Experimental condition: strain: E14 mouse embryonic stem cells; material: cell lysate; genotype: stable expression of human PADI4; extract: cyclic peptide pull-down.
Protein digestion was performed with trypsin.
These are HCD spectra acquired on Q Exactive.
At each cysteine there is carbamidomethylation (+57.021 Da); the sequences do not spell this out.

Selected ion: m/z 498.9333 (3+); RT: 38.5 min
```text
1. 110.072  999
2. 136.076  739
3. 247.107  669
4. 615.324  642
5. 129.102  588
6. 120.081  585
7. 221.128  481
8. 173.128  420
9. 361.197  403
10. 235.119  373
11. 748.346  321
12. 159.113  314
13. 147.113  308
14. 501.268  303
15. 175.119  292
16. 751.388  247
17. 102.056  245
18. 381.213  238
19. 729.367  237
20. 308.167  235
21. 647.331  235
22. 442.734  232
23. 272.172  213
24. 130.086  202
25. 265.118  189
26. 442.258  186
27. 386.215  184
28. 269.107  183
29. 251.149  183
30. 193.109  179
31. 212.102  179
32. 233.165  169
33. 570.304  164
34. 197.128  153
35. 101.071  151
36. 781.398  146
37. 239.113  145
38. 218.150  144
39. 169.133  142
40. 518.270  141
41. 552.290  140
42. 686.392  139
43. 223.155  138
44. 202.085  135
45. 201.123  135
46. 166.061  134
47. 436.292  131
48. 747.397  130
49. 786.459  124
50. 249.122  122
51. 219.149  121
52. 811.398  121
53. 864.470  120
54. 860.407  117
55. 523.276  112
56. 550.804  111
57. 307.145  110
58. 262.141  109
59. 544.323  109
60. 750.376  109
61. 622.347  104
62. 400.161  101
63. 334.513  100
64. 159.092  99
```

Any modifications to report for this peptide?
Negative.

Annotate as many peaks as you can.
mz,ion
110.072,imm H
120.081,imm F
129.102,y1-H2O
130.086,y1-NH3
136.076,imm Y
147.113,y1
201.123,y2-NH3
218.150,y2
233.165,a2
308.167,y5 2+
381.213,y3
518.270,y4
552.290,b5-H2O
570.304,b5
615.324,y5
781.398,b7

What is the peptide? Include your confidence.
LFHTAPNVPHYAK - very high

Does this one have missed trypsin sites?
No site was missed.

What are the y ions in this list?
y1, y2, y3, y4 and y5.

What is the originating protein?
Methionine aminopeptidase 1 (Metap1, Q8BP48), residues 299 to 311 (not unique: other genes encoding it, 1).

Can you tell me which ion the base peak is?
At m/z 110.072: imm H, corresponding to the immonium ion of histidine.